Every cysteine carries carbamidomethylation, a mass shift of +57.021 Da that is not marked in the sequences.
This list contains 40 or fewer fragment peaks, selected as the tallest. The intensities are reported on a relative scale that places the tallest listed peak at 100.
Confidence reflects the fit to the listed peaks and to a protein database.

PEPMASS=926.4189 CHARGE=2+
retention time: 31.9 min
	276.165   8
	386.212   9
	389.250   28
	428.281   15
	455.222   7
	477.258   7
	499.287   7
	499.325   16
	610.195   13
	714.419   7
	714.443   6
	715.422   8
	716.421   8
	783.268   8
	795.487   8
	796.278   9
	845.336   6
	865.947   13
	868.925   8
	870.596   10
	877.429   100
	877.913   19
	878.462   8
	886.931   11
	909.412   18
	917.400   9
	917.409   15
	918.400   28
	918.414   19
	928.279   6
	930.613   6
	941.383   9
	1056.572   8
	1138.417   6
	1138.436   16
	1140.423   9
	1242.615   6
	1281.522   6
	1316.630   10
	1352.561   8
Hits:
1. GRNDS(+79.97)GEENVPLDLTR | 90%
PTMs: phosphorylation on S5
Theoretical neutral mass: 1850.8160 Da
Error: +3.9 ppm
Matched intensity: 42%
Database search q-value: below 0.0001
From protein: Rapamycin-insensitive companion of mTOR (RICTOR, Q6R327)
Order not shown by the fragments: G1-S5, G6-E7, E8-V10, P11-D13, T15-R16
Matched peaks:
- 877.429: p-H3PO4++
- 389.250: y3
- 917.409: p-H2O++
- 610.195: b5
- 941.383: b9-H3PO4
- 796.278: b7
- 795.487: y7-H2O
- 1056.572: y9
- 276.165: y2
- 714.419: y6
- 1138.417: b10
- 1242.615: y11

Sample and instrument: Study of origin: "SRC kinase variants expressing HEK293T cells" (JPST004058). The sample was taken from Homo sapiens. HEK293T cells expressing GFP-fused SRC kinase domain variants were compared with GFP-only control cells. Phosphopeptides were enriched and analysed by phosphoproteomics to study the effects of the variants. Sample conditions: strain: HEK293T; material: cell lysate; extract: TiO2 phosphopeptide enrichment. The proteins were cleaved with trypsin.